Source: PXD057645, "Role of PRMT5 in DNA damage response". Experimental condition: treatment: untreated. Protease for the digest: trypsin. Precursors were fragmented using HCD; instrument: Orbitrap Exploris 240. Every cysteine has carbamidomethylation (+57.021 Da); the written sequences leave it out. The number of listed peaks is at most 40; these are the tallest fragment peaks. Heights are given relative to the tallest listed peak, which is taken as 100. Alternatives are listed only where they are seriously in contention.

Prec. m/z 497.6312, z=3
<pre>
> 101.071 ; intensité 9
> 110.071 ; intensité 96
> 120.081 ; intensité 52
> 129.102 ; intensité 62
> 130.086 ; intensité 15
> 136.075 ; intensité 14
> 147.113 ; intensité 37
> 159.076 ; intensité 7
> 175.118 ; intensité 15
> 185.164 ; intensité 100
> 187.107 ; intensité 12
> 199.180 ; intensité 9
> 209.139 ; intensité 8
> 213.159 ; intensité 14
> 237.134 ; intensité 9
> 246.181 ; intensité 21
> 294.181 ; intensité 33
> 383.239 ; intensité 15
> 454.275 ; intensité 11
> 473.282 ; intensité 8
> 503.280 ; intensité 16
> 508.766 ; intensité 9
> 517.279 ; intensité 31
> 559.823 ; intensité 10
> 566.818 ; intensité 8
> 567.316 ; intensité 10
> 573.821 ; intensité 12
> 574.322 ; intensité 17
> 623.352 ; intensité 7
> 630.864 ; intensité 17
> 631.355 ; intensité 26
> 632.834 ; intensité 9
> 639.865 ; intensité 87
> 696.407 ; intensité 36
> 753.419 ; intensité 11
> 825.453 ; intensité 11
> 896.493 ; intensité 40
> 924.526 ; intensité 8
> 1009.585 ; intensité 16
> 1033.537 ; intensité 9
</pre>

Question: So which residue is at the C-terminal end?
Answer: Lysine (K).

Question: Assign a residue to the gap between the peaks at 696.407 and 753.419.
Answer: With a residue mass of 57.021, glycine (G) matches the gap of 57.012.

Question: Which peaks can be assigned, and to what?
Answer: 101.071 = imm Q | 110.071 = imm H | 129.102 = y(1)-H2O | 130.086 = y(1)-NH3 | 147.113 = y(1) | 185.164 = a(2) | 209.139 = internal HV-CO | 213.159 = b(2) | 237.134 = internal HV | 246.181 = y(2) | 383.239 = y(3) | 454.275 = y(4) | 567.316 = y(10)-NH3++ | 623.352 = b(11)++ | 630.864 = y(11)-H2O++ | 631.355 = y(11)-NH3++ | 639.865 = y(11)++ | 696.407 = y(6) | 753.419 = y(7) | 924.526 = b(8)

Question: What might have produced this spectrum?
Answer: VIQRLQGEIAHVK 99%

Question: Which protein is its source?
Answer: Keratin, type II cytoskeletal 2 epidermal (KRT2, P35908), residues 402 to 414.